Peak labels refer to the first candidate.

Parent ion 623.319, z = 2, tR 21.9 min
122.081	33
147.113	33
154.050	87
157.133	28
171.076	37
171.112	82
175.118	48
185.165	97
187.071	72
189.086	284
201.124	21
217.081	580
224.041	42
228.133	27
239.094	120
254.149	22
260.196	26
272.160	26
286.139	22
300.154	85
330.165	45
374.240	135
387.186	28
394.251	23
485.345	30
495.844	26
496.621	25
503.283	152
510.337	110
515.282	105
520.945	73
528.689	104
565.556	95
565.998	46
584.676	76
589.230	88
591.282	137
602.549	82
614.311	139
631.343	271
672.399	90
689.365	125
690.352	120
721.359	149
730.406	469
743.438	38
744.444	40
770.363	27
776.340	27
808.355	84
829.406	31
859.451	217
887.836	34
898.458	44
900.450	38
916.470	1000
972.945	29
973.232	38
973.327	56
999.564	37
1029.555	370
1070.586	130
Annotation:
y1+: 147.113
int(LG): 171.112
int(GE): 187.071
a2+: 189.086
b2+: 217.081
int(VQ): 228.133
y2+: 260.196
int(GEV): 286.139
int(ELG): 300.154
b3+: 330.165
y3+: 374.240
b4+: 387.186
y4+: 503.283
y9++: 515.282
p-H2O++: 614.311
y5+: 631.343
y6+: 730.406
y7+: 859.451
y8-H2O+: 898.458
y8+: 916.470
y9+: 1029.555
Shortlist: {"SELGEVQENLK": "very strong, 99%"}
Chemical formula: C52H88N14O21; Bonds covered: 9 of 10; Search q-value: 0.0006

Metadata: In terms of species, the sample is from Spironucleus salmonicida. The digestion used trypsin. For these measurements the instrument was Orbitrap Fusion Lumos.